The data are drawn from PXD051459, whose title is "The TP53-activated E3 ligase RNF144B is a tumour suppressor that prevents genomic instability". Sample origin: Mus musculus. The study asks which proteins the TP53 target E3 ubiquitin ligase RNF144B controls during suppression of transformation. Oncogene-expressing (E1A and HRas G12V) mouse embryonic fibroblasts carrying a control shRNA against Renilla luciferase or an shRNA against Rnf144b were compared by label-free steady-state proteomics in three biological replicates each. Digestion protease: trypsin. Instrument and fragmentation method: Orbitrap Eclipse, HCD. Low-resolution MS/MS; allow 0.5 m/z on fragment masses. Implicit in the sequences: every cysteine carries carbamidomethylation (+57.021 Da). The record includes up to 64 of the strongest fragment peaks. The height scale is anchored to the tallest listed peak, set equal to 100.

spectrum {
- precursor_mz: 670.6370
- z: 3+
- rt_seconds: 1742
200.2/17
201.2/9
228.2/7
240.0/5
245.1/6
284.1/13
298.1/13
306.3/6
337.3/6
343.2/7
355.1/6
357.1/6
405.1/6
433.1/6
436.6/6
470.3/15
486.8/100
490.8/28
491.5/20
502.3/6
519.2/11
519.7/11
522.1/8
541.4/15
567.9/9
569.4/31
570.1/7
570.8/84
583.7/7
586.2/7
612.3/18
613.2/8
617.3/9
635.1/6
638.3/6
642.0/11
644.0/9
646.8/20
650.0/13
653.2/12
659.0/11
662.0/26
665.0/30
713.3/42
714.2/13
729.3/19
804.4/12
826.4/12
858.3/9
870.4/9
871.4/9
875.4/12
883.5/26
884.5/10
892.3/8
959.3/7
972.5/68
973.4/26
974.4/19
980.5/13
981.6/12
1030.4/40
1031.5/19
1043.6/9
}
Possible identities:
1. [-17.0265]-QRSDVCEDGPGLTAEQHK 99%
Modifications: cyclisation to pyroglutamate on the N-terminus
Chemical formula: C81H128N26O32S
Theoretical neutral mass: 2008.8909 Da
Precursor mass error: -0.8 ppm
Matched intensity: 34%
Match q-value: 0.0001
Protein match: tRNA N(3)-cytidine methyltransferase METTL2 (Mettl2, Q8BMK1)
Protein positions: 118-135
Taxon: Mus musculus
Observed mass: 2008.889 Da
Peak assignments: 284.1: y2; 337.3: b3-18; 355.1: b3; 470.3: b4; 490.8: y9^2; 519.2: y10^2; 541.4: y4; 569.4: b5; 583.7: b11-18^2; 612.3: y5; 613.2: y5 isotope; 713.3: y6; 714.2: y6 isotope; 729.3: b6; 826.4: y7; 858.3: b7; 883.5: y8; 884.5: y8 isotope; 980.5: y9; 1030.4: b9; 1031.5: b9 isotope